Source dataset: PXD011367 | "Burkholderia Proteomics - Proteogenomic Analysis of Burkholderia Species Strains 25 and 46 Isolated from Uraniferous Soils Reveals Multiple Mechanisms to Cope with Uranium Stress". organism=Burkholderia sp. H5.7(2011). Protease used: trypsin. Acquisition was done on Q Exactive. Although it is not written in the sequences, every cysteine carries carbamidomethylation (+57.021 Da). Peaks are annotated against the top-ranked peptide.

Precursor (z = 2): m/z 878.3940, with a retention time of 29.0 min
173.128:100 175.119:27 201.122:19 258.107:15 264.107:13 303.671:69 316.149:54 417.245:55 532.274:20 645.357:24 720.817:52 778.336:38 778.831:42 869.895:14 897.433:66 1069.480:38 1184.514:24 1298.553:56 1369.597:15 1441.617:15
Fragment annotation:
- y1 +R, 175.119
- y3 +LE, 417.245
- y4 +D, 532.274
- y5 +I, 645.357
- y7 +HD, 897.433
- y9 +GD, 1069.480
- y10 +D, 1184.514
- y11 +N, 1298.553
- y12 +A, 1369.597
- y13 2+ +A, 720.817
- y14 2+ +D, 778.336
- b2 +TV, 201.122
- b3 +D, 316.149
- a2, 173.128
- DAA internal, 258.107
- y14 2+ iso1, 778.831
Candidates: {"TVDAANDGDHDIDLER": "99%"}
Chemical formula: C70H110N22O31 | Theoretical neutral mass: 1754.7707 Da | Explained intensity: 85% | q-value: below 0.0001 | Residues the ladder does not order: T1-V2, G8-D9, H10-D11, L14-E15